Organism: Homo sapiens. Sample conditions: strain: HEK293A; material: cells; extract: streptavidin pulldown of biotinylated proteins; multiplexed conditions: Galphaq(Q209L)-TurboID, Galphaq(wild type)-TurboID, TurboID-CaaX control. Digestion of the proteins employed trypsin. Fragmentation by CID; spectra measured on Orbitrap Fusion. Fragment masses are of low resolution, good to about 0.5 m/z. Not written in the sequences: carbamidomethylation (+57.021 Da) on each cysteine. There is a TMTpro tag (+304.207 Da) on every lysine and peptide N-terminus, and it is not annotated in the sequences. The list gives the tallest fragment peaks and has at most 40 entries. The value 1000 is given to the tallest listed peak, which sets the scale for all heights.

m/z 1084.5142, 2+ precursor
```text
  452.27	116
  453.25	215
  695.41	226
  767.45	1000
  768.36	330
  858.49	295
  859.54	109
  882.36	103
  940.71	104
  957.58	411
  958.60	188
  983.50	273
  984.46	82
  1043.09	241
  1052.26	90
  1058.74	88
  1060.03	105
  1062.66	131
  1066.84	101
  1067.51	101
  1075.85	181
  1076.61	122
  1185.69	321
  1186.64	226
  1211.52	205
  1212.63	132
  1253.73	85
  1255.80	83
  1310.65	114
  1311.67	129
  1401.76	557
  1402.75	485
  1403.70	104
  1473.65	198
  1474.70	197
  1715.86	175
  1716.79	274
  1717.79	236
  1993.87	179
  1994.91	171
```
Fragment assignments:
453.25 y3 +YDR
767.45 y6 +AQD
882.36 y7 +D
983.50 y8 +T
1211.52 y10 +EV
1310.65 y11 +V
1473.65 y12 +Y
1716.79 y14 +NE
452.27 b1 +F
695.41 b3 +NE
858.49 b4 +Y
957.58 b5 +V
1185.69 b7 +EV
1401.76 b9 +TD
1715.86 b12 +AQD
1993.87 b14 +YD
1058.74 a6
1075.85 precursor-H2O²⁺
768.36 y6 iso1
859.54 b4 iso1
958.60 b5 iso1
984.46 y8 iso1
1186.64 b7 iso1
1212.63 y10 iso1
1402.75 b9 iso1
1474.70 y12 iso1
1717.79 y14 iso1
1994.91 b14 iso1
Possible sequences: {"FNEYVEVTDAQDYDR": 0.99}
Elemental formula: C89[13C]7H139N21[15N]2O34 | Share of listed intensity explained: 84% | Bonds covered: 9 of 14 | Source protein: Phosphatase and actin regulator 4 (PHACTR4, Q8IZ21) | Protein positions: 644-658 | Species: Homo sapiens | Residues whose order the peaks leave open: N2-E3, E6-V7, A10-D12, Y13-D14